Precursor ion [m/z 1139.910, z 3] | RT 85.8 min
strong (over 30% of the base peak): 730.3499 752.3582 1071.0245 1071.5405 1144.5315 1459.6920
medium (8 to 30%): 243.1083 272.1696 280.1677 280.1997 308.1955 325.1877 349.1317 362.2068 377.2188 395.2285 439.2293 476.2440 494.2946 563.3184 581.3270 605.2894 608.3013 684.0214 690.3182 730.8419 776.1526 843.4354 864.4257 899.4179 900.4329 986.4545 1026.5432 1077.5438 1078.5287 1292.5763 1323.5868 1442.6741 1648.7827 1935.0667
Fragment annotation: 362.2068 is y3 +SQK | 476.2440 is y4 +N | 605.2894 is y5 +E | 752.3582 is y6 +F | 899.4179 is y7 +F | 986.4545 is y8 +S | 1144.5315 is y10 +GT | 1459.6920 is y13 +PAF | 730.3499 is y13^2 | 1071.0245 is y20^2 | 1442.6741 is y13-17 | 280.1677 is b3-18 | 1026.5432 is b9-17 | 243.1083 is int(QN) | 308.1955 is int(PPL) | 325.1877 is int(PVQ) | 395.2285 is int(PPLS) | 439.2293 is int(PVQN) | 494.2946 is int(PPLSV) | 581.3270 is int(PPLSVS)
Potential peptides:
- SIPVQNYQISFPPLSVSTPAFGTSFFENSQK: highly likely
Elemental formula: C158H233N37O48
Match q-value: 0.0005
Neutral mass: 3416.708 Da

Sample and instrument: Digested with trypsin. Fragmentation by HCD.